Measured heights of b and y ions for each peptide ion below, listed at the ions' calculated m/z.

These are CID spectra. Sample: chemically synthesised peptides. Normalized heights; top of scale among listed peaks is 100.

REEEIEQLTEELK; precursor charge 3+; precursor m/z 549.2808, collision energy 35
195.123[1] = y(3)++
208.100[1] = b(3)++
260.197[7] = y(2)
272.622[1] = b(4)++
286.151[2] = b(2)
310.169[2] = y(5)++
329.164[10] = b(5)++
366.711[8] = y(6)++
389.239[8] = y(3)
393.685[45] = b(6)++
415.194[8] = b(3)
430.740[20] = y(7)++
457.714[26] = b(7)++
495.261[11] = y(8)++
514.256[82] = b(8)++
518.282[27] = y(4)
544.236[17] = b(4)
564.780[27] = b(9)++
616.324[1] = y(10)++
619.330[100] = y(5)
629.302[4] = b(10)++
657.320[53] = b(5)
693.823[34] = b(11)++
732.414[41] = y(6)
745.367[1] = y(12)++
750.365[80] = b(12)++
786.363[28] = b(6)
860.472[25] = y(7)
914.421[23] = b(7)
989.515[4] = y(8)
1027.505[2] = b(8)
1128.553[1] = b(9)
1257.596[1] = b(10)
1386.638[1] = b(11)

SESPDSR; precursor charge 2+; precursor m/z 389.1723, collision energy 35
175.119[12] = y(1)
217.082[55] = b(2)
237.619[1] = y(4)++
262.151[12] = y(2)
281.135[9] = y(5)++
304.114[18] = b(3)
345.656[4] = y(6)++
377.178[9] = y(3)
401.167[1] = b(4)
474.231[31] = y(4)
516.194[6] = b(5)
561.263[100] = y(5)
603.226[2] = b(6)
690.305[1] = y(6)

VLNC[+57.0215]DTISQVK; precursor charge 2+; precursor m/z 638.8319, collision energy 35
213.160[8] = b(2)
246.181[6] = y(2)
327.203[6] = b(3)
338.205[1] = y(6)++
374.240[7] = y(3)
395.719[1] = y(7)++
461.272[43] = y(4)
475.734[3] = y(8)++
487.233[5] = b(4)
532.756[100] = y(9)++
574.356[10] = y(5)
589.298[21] = y(10)++
602.260[9] = b(5)
675.404[17] = y(6)
703.308[4] = b(6)
790.430[27] = y(7)
816.392[10] = b(7)
903.424[4] = b(8)
950.461[27] = y(8)
1031.483[8] = b(9)
1064.504[66] = y(9)
1130.551[12] = b(10)
1177.588[1] = y(10)